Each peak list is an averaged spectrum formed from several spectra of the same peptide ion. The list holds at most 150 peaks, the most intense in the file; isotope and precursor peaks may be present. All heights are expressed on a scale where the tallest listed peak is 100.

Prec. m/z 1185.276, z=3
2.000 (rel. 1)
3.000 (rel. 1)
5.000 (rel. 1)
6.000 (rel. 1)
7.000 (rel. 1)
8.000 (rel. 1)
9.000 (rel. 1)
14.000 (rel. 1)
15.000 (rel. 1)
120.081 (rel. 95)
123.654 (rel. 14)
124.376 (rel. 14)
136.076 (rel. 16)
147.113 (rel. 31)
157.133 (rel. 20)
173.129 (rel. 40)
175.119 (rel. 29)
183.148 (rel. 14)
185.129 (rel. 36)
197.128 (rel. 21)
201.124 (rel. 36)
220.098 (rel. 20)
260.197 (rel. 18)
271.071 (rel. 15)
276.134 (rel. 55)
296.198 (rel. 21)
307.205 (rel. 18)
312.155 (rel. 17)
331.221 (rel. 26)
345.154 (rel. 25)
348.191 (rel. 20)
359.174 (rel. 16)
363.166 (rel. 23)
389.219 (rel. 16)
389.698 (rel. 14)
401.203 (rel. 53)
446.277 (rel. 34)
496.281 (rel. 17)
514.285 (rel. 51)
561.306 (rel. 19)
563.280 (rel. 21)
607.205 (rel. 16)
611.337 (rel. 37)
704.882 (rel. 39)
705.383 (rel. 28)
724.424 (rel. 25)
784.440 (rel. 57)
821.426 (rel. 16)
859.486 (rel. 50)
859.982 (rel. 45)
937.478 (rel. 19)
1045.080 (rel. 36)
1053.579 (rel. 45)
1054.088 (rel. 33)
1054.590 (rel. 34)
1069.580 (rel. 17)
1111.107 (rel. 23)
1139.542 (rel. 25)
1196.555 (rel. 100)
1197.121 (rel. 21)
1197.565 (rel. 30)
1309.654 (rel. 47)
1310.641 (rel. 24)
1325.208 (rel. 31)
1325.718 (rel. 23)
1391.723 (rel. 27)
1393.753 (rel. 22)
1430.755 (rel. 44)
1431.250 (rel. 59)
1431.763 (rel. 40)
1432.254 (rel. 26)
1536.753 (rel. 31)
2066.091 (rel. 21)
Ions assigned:
1196.555  y10
401.203  b4
514.285  b5
1309.654  y11
611.337  b6
185.129  b2
446.277  y3
1536.753  y13
147.113  y1
1197.565  y10 M+1
724.424  b7
1139.542  y9
1310.641  y11 M+1
296.198  internal-PVV
157.133  a2
561.306  y4
937.478  y7
260.197  y2
496.281  b5-H2O
136.076  immonium Y
First choice: AITDLPLPQPVVN[+0.9840]N[+0.9840]PSVM[+15.9949]INLIGSDVNYDWLK 65% or AITDLPLPQPVVN[+0.9840]NPSVM[+15.9949]IN[+0.9840]LIGSDVNYDWLK 10% or AITDLPLPQPVVNN[+0.9840]PSVM[+15.9949]IN[+0.9840]LIGSDVNYDWLK 10%
Positional isomers that this scan does not fully resolve.
Protein: N5-carboxyaminoimidazole ribonucleotide synthase (purK, P09029); Residues: 265-296

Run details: The sample analysed here came from Escherichia coli. The technique used to fragment the peptides was HCD.